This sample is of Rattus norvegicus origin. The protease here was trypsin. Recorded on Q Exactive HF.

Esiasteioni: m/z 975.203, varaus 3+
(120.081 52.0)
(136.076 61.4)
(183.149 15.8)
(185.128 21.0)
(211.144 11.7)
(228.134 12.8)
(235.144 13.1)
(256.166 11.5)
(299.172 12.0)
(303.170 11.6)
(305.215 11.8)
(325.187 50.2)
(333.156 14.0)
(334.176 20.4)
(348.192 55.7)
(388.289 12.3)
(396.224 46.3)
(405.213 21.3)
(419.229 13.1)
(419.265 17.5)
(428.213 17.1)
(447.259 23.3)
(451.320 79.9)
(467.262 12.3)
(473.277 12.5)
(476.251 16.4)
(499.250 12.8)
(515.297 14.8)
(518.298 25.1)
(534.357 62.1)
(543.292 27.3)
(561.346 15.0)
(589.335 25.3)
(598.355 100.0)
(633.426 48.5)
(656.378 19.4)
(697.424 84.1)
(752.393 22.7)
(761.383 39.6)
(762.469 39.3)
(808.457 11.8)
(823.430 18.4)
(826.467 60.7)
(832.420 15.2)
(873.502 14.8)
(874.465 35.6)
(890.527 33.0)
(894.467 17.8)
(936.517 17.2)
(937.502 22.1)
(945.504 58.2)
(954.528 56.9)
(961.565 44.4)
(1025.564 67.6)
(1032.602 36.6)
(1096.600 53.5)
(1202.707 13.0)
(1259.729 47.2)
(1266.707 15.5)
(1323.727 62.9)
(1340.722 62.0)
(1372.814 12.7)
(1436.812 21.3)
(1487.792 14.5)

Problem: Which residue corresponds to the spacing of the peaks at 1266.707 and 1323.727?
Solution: Difference 57.020, in line with glycine (G) (residue mass 57.021).

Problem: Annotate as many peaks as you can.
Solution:
- 120.081: imm(F)
- 136.076: imm(Y)
- 183.149: internal PI-CO
- 185.128: b2
- 211.144: internal PI
- 228.134: internal IN
- 256.166: internal LAA
- 299.172: internal INA
- 305.215: whole tag
- 325.187: internal PIN
- 333.156: internal NAF
- 334.176: internal AYV
- 348.192: b3
- 396.224: internal APIN
- 405.213: internal AYVA
- 419.265: a4
- 428.213: internal AQEV
- 447.259: b4
- 451.320: y1
- 518.298: b5
- 534.357: y2-CH4SO
- 543.292: internal PINAF
- 589.335: b6
- 598.355: y2
- 633.426: y3-CH4SO
- 656.378: internal PINAFI
- 697.424: y3
- 761.383: b8
- 762.469: y4-CH4SO
- 808.457: y4-H2O
- 826.467: y4
- 874.465: b9
- 890.527: y5-CH4SO
- 936.517: y5-H2O
- 937.502: y5-NH3
- 945.504: b10
- 954.528: y5
- 961.565: y6-CH4SO
- 1025.564: y6
- 1032.602: y7-CH4SO
- 1096.600: y7
- 1202.707: y9-CH4SO
- 1259.729: y10-CH4SO
- 1266.707: y9
- 1323.727: y10
- 1340.722: b14
- 1372.814: y11-CH4SO
- 1436.812: y11
- 1487.792: b15

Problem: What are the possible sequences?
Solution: {"LAYVAAGDLAPINAFIGGLAAQEVM[Oxidation]K[TMTpro]": "99%"}

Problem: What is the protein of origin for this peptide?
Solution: Ubiquitin-like modifier-activating enzyme 1 (Uba1, Q5U300), residues 386 to 411.